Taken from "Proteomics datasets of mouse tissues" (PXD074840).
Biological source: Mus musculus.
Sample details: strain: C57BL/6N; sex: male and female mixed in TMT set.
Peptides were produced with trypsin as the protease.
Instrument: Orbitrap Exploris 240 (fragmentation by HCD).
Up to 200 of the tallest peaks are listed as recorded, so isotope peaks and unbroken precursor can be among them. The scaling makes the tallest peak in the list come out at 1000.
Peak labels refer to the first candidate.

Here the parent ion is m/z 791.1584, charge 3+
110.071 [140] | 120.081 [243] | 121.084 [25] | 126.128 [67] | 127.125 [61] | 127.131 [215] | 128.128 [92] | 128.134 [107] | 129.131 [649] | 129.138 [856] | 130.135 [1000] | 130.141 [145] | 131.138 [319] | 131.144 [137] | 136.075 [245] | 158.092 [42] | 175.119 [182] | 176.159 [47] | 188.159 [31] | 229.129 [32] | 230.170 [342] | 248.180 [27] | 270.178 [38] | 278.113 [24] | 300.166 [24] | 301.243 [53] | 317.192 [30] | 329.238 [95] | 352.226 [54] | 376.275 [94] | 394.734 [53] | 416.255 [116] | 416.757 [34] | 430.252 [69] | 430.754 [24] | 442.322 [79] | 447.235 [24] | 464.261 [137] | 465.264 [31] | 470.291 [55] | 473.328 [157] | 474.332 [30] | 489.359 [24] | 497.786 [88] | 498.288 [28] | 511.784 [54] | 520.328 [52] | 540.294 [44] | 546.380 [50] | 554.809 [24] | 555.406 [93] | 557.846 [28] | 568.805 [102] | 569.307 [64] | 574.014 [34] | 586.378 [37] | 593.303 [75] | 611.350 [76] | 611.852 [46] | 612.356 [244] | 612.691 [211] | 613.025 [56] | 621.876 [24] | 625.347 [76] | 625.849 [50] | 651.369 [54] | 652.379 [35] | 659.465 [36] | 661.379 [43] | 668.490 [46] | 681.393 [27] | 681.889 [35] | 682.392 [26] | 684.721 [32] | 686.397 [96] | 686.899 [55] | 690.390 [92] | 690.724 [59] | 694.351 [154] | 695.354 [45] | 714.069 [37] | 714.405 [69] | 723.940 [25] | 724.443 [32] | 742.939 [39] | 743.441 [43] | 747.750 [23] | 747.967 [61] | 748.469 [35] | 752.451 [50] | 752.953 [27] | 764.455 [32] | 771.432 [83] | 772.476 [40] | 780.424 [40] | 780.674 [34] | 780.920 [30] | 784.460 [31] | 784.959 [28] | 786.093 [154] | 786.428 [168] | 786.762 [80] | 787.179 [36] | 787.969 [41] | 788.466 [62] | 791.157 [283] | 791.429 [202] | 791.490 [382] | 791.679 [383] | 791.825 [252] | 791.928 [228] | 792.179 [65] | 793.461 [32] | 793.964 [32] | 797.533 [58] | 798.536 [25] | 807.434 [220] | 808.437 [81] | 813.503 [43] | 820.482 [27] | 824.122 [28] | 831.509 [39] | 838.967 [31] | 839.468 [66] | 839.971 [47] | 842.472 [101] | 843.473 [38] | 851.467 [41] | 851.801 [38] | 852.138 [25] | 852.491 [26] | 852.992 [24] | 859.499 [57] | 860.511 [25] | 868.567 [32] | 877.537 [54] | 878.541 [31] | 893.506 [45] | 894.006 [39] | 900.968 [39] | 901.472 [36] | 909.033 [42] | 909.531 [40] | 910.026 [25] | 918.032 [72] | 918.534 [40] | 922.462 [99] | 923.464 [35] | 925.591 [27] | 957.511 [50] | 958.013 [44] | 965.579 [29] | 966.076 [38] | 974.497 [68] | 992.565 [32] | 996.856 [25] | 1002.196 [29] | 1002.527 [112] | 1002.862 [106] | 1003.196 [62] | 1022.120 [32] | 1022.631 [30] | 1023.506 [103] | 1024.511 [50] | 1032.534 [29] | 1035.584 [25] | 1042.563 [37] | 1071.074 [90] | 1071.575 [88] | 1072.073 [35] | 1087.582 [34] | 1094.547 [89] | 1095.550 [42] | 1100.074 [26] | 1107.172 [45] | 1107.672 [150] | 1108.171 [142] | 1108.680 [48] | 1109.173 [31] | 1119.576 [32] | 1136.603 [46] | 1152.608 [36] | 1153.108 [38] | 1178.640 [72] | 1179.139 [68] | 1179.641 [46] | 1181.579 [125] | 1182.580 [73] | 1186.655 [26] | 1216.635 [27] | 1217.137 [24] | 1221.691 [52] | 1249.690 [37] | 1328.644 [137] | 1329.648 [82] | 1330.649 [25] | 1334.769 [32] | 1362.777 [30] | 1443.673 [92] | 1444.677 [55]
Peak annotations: y1 at 376.275 | y3 at 520.328 | y4 at 651.369 | y5 at 764.455 | y6 at 877.537 | y7 at 992.565 | y9(2+) at 723.940 | y10(2+) at 752.451 | y11(2+) at 787.969 | y12(2+) at 852.491 | y13(2+) at 909.033 | y14(2+) at 965.579 | y15(2+) at 1022.120 | b1 at 329.238 | b2 at 442.322 | b3 at 555.406 | b4 at 668.490 | b5 at 797.533 | b6 at 868.567 | b7 at 925.591 | b10(2+) at 747.967 | y10-H2O(2+) at 743.441 | a1 at 301.243 | prec(3+) at 791.157 | cleaved tag at 230.170 | tag reporter at 126.128 | tag reporter at 127.125 | tag reporter at 127.131 | tag reporter at 128.128 | tag reporter at 128.134 | tag reporter at 129.131 | tag reporter at 129.138 | tag reporter at 130.135 | tag reporter at 130.141 | tag reporter at 131.138 | tag reporter at 131.144 | y9(2+) M+1 at 724.443 | b10(2+) M+1 at 748.469 | y10(2+) M+1 at 752.953 | prec(3+) M+1 at 791.490 | prec(3+) M+2 at 791.825 | b5 M+1 at 798.536 | y12(2+) M+1 at 852.992 | y6 M+1 at 878.541 | y13(2+) M+1 at 909.531 | y13(2+) M+2 at 910.026 | y14(2+) M+1 at 966.076
Possible sequences:
* (tmt)-VLLLEAGPK(tmt)DLLMGSK(tmt): fairly high, 90%
Mods: a TMT 6/10/11-plex tag on the N-terminus, a TMT 6/10/11-plex tag on K9 and a TMT 6/10/11-plex tag on K16 | Mass error: +0.2 ppm | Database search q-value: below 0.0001 | Protein's organism: Mus musculus | Order taken from the database: P8-K9, G14-S15
Probably mixed in: (tmt)-RTPFGAYGGLLK(tmt)DFSATDLTEFAAR/4 at m/z 791.43, with y1 at 175.119 | y3 at 317.192 | y4 at 464.261 | y5 at 593.303 | y6 at 694.351 | b5 at 788.466 | y7 at 807.434 | b6 at 859.499 | y8 at 922.462 | y9 at 1023.506 | y10 at 1094.547 | b9 at 1136.603 | y11 at 1181.579 | b10 at 1249.690 | y12 at 1328.644 | b11 at 1362.777 | y13 at 1443.673